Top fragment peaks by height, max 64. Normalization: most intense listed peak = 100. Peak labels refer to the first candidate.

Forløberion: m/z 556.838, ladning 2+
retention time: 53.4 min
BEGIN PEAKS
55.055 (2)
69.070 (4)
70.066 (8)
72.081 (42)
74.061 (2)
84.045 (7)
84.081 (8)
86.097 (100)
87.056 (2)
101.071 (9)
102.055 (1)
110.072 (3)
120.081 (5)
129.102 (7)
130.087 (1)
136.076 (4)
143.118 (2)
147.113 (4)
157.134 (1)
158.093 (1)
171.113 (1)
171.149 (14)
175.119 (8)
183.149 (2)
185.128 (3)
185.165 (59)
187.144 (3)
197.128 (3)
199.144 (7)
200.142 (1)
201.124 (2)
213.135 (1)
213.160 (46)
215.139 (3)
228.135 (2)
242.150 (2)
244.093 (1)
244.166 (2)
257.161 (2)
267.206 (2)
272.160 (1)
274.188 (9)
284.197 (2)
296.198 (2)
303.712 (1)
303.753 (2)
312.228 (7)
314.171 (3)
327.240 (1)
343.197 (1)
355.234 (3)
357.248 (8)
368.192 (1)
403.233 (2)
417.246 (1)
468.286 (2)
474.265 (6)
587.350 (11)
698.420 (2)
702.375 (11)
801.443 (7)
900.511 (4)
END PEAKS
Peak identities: y1 +R (175.119) | y2 +V (274.188) | y3 +E (403.233) | y4 +A (474.265) | y5 +L (587.350) | y6 +D (702.375) | y7 +V (801.443) | y8 +V (900.511) | b2 +IV (213.160) | b3 +V (312.228) | y1-NH3 (158.093) | y2-NH3 (257.161) | a2 (185.165) | int. LA-CO (157.134) | int. VV-CO (171.149) | int. LA (185.128) | int. VV (199.144) | int. VVD (314.171) | imm. V (72.081) | imm. E-H2O (84.045) | imm. L/I (86.097) | imm. E (102.055)
Proposed peptides:
* IVVVDLAEVR [high]
PTMs: none | Chemical formula: C50H89N13O15 | Explained intensity: 75% | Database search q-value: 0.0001 | Order not fixed by the main ion series: I1-V2

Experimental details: Origin (species): Fructobacillus tropaeoli. The sample: strain: CRL 2034; material: cell-free extract; medium: MRSf; time: 24 h growth; extract: size-exclusion chromatography selenium peak fraction, trypsin digest. Protein cleavage by trypsin. Instrument used: Q Exactive HF. Fragmentation used: HCD.